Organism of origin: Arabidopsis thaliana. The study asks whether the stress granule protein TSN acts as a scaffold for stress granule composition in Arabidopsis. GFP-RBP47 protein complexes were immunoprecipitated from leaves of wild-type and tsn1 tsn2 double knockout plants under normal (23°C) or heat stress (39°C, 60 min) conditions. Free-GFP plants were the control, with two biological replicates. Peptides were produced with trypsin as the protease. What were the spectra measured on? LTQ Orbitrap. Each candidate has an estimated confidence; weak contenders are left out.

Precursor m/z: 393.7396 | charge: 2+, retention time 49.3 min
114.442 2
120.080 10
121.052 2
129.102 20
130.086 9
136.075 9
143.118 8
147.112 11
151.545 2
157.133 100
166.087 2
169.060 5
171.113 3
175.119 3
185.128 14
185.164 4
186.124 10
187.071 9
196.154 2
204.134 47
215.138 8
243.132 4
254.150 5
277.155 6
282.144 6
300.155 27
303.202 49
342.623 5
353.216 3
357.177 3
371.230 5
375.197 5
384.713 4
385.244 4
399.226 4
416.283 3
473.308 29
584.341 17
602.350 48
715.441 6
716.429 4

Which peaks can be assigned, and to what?
y1 +K = 147.11; y2 +G = 204.13; y3 +V = 303.20; y4 +I = 416.28; y5 +G = 473.31; y6 +E = 602.35; y7 +L = 715.44; b2 +AL = 185.13; y1-H2O = 129.10; y1-NH3 = 130.09; y2-H2O = 186.12; y6-H2O = 584.34; a2 = 157.13; int. GI-CO = 143.12; int. EG-H2O = 169.06; int. GI = 171.11; int. EG = 187.07; int. LE-CO = 215.14; int. LE = 243.13; int. LEG-H2O = 282.14; int. LEG = 300.16; int. EGIV = 399.23

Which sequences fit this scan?
ALEGIVGK
ID confidence: 99%

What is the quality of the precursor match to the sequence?
Computed m/z 393.7396, giving -0.1 ppm error.

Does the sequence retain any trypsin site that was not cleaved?
It has none.

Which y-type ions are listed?
y1, y2, y3, y4, y5, y6 and y7.

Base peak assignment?
m/z 157.133 = a2; the first 2 residues (AL), charge 1+, minus CO.